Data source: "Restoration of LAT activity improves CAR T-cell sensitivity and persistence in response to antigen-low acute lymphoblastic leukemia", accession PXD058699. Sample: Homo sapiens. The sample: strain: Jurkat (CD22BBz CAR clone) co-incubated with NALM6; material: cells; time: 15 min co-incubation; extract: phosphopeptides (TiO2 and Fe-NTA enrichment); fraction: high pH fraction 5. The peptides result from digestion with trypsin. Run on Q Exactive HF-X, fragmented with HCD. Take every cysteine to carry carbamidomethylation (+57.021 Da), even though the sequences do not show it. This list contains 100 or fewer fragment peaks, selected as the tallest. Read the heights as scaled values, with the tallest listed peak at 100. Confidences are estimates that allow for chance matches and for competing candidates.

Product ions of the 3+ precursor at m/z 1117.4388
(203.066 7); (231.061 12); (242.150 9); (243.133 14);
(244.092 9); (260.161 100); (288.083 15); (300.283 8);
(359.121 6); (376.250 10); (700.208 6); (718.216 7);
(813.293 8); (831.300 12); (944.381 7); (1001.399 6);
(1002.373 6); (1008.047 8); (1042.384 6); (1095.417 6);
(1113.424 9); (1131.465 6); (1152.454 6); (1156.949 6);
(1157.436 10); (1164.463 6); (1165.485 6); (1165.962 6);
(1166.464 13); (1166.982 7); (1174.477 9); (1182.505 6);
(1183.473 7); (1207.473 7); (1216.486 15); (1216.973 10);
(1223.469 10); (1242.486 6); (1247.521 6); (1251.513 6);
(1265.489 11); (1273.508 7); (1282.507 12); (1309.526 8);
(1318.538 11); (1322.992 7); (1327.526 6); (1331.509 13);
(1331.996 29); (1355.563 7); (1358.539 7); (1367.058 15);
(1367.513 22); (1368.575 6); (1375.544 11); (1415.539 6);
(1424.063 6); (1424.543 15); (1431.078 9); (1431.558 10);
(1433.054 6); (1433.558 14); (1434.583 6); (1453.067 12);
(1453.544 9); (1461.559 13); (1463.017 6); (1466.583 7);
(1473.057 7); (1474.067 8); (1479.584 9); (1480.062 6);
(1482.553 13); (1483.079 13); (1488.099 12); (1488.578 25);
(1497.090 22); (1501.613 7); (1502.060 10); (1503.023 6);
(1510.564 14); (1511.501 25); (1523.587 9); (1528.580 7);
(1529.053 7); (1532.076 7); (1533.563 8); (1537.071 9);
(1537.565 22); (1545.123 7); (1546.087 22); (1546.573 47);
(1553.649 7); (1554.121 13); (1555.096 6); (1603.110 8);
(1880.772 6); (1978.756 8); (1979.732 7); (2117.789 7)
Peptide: DDGDEEGLLTHS[+79.9663]EEELEHSQDTDADDGALQ, probability 0.75; DDGDEEGLLT[+79.9663]HSEEELEHSQDTDADDGALQ, probability 0.15
From protein: RNA-binding protein Raly (RALY, Q9UKM9)
Location: 277-306
Organism: Homo sapiens
Measured neutral mass: 3349.295 Da
Peak annotations for the leading candidate:
| m/z | ion |
|---|---|
| 260.161 | y2 |
| 1501.613 | y14 |
| 1001.399 | y18 2+ |
| 231.061 | b2 |
| 288.083 | b3 |
| 718.216 | b7 |
| 831.300 | b8 |
| 944.381 | b9 |
| 1182.505 | b11 |
| 1978.756 | b17 |
| 1165.962 | b20 2+ |
| 1223.469 | b21 2+ |
| 1331.509 | b23 2+ |
| 1424.543 | b25 2+ |
| 1510.564 | b27 2+ |
| 1546.087 | b28 2+ |
| 242.150 | y2-H2O |
| 243.133 | y2-NH3 |
| 1131.465 | y11-NH3 |
| 1523.587 | y27-NH3 2+ |
| 700.208 | b7-H2O |
| 813.293 | b8-H2O |
| 1164.463 | b11-H2O |
| 1251.513 | b12-H3PO4 |
| 1880.772 | b17-H3PO4 |
| 1156.949 | b20-H2O 2+ |
| 1157.436 | b20-NH3 2+ |
| 1174.477 | b21-H3PO4 2+ |
| 1265.489 | b22-NH3 2+ |
| 1282.507 | b23-H3PO4 2+ |
| 1322.992 | b23-NH3 2+ |
| 1375.544 | b25-H3PO4 2+ |
| 1415.539 | b25-H2O 2+ |
| 1433.054 | b26-H3PO4 2+ |
| 1473.057 | b26-H2O 2+ |
| 1461.559 | b27-H3PO4 2+ |
| 1502.060 | b27-NH3 2+ |
| 1497.090 | b28-H3PO4 2+ |
| 1537.071 | b28-H2O 2+ |
| 1537.565 | b28-NH3 2+ |
| 1553.649 | b29-H3PO4 2+ |
| 203.066 | a2 |
| 244.092 | internal-QD |
| 359.121 | internal-ADDG |
| 1166.464 | b20 2+ 13C |
| 1433.558 | b26-H3PO4 2+ 13C |